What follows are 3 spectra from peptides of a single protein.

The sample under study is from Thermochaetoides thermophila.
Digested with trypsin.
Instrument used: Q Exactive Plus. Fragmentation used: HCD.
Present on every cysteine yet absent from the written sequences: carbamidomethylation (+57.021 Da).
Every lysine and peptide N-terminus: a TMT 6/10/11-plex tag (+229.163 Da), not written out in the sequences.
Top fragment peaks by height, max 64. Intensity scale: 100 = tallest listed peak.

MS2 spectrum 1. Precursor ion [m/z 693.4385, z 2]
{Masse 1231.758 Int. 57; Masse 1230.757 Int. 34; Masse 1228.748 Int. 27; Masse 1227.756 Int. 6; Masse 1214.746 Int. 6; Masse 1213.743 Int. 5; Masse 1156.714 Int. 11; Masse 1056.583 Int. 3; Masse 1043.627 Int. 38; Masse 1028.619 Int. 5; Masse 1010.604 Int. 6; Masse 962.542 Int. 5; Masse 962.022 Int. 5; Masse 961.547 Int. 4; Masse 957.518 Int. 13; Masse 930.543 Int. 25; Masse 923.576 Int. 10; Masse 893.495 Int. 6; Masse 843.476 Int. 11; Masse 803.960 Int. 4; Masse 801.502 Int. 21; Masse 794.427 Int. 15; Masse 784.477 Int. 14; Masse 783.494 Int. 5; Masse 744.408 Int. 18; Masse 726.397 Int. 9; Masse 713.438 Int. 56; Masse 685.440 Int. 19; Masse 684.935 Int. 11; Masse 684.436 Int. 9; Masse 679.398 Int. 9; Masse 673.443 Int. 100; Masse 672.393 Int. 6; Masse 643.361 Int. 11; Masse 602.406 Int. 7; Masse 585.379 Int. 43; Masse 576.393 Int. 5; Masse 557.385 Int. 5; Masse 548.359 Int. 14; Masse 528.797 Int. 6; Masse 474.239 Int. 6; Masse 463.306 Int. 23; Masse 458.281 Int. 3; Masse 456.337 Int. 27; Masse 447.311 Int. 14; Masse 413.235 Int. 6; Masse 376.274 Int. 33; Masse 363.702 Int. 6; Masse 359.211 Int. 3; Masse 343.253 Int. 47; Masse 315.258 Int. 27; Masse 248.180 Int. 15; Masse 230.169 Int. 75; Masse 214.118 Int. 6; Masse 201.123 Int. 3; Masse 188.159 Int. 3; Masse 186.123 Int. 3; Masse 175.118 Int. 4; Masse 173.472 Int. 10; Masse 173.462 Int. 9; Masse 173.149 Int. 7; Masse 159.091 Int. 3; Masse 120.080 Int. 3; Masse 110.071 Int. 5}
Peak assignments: 376.274 -> y1 +K, 463.306 -> y2 +S, 576.393 -> y3 +L, 673.443 -> y4 +P, 801.502 -> y5 +Q, 930.543 -> y6 +E, 1043.627 -> y7 +L, 343.253 -> b1 +I, 456.337 -> b2 +L, 585.379 -> b3 +E, 713.438 -> b4 +Q, 923.576 -> b6 +PL, 1010.604 -> b7 +S, 783.494 -> y5-H2O, 784.477 -> y5-NH3, 315.258 -> a1, 557.385 -> a3, 685.440 -> a4, 684.436 -> precursor-H2O^2+, 201.123 -> int LS, 230.169 -> whole tag, 684.935 -> precursor-H2O^2+ 13C
Hits:
* ILEQPLSK | 0.99

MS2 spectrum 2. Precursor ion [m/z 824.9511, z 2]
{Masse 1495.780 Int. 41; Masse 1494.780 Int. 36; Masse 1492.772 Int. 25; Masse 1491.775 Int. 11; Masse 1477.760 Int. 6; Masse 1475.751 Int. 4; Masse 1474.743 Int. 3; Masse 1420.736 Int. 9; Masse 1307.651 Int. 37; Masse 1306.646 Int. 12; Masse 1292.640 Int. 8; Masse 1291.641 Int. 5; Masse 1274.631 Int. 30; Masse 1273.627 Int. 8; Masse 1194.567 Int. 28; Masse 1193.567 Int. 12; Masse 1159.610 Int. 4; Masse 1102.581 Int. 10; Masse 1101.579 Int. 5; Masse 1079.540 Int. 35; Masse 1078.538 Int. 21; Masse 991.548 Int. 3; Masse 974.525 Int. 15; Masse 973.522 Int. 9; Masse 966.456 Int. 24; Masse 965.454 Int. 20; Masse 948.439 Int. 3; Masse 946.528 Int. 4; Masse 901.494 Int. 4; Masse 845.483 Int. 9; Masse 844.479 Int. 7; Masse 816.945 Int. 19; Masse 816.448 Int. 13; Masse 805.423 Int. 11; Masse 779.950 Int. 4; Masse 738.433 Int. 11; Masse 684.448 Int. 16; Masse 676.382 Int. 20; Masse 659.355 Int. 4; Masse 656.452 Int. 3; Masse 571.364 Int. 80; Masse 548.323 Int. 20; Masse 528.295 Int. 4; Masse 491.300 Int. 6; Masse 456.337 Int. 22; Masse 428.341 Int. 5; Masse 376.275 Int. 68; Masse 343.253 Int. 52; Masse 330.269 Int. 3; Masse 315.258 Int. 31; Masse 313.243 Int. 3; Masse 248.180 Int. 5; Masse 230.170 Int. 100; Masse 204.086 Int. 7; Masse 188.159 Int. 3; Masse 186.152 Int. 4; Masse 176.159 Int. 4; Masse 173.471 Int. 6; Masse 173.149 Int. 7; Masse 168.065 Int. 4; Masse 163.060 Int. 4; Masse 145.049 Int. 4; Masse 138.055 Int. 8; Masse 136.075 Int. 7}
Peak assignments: 376.275 -> y1 +K, 491.300 -> y2 +D, 548.323 -> y3 +G, 676.382 -> y4 +Q, 805.423 -> y5 +E, 965.454 -> y6 +C, 1078.538 -> y7 +I, 1193.567 -> y8 +D, 1306.646 -> y9 +I, 343.253 -> b1 +I, 456.337 -> b2 +I, 571.364 -> b3 +D, 684.448 -> b4 +I, 844.479 -> b5 +C, 973.522 -> b6 +E, 1101.579 -> b7 +Q, 1273.627 -> b9 +GD, 659.355 -> y4-NH3, 315.258 -> a1, 428.341 -> a2, 656.452 -> a4, 230.170 -> whole tag, 966.456 -> y6 13C
Hits:
* IIDICEQGDK | 0.99

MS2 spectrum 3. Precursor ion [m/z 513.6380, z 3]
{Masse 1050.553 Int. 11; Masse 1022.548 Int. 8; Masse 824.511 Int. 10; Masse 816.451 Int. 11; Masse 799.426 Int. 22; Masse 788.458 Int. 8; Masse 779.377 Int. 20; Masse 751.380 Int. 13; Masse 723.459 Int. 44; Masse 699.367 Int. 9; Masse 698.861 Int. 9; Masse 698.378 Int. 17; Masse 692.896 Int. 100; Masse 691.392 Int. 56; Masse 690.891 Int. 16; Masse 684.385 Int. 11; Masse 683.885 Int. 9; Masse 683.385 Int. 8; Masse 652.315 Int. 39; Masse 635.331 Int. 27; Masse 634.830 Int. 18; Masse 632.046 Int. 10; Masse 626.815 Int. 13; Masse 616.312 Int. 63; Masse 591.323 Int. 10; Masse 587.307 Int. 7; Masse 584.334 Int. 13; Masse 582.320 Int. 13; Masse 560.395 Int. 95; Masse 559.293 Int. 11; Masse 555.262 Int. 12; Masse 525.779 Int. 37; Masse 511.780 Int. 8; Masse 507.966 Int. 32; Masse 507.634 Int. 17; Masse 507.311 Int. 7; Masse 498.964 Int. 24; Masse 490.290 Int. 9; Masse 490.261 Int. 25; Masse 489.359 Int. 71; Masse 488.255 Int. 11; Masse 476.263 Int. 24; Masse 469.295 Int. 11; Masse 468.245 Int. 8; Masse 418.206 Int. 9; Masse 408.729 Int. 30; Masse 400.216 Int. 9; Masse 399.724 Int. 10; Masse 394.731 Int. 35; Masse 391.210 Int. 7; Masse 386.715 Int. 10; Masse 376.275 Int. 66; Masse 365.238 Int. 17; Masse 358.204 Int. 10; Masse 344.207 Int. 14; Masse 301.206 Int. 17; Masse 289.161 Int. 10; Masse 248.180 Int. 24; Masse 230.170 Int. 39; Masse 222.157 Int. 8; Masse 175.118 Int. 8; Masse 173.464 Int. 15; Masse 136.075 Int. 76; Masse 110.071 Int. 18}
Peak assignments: 376.275 -> y1 +K, 489.359 -> y2 +L, 560.395 -> y3 +A, 723.459 -> y4 +Y, 824.511 -> y5 +T, 358.204 -> b4^2+, 816.451 -> b5 +T, 408.729 -> b5^2+, 490.261 -> b6^2+ +Y, 1050.553 -> b7 +A, 525.779 -> b7^2+, 582.320 -> b8^2+ +L, 584.334 -> b3-NH3, 698.378 -> b4-NH3, 799.426 -> b5-NH3, 399.724 -> b5-H2O^2+, 400.216 -> b5-NH3^2+, 788.458 -> a5, 507.634 -> precursor-H2O^3+, 507.966 -> precursor-NH3^3+, 136.075 -> immonium Y, 230.170 -> whole tag
Hits:
* RTNNTYALK | 0.99

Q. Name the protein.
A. Putative curved DNA-binding protein (CTHT_0023380, G0S4S7, Chaetomium thermophilum).

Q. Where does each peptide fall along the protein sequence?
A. IIDICEQGDK (45-54), RTNNTYALK (268-276), ILEQPLSK (376-383).

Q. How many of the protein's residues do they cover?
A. The coverage comes to 27 of 415 residues, or 7%.